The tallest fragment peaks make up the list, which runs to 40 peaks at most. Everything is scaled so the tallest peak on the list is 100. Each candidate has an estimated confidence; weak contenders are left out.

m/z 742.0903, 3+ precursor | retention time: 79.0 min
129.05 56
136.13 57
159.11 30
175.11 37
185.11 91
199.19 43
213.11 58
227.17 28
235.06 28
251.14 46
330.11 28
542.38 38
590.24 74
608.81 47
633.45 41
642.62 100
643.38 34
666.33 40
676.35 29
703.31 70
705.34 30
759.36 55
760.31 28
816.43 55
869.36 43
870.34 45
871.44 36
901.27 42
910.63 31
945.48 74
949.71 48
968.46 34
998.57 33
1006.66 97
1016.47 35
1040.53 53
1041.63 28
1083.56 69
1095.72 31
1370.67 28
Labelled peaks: nothing assigned
Rank 1: none found

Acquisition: Proteins were subjected to digestion with trypsin. Data were collected with HCD fragmentation on Orbitrap Fusion. Fragment masses are of low resolution, good to about 0.5 m/z.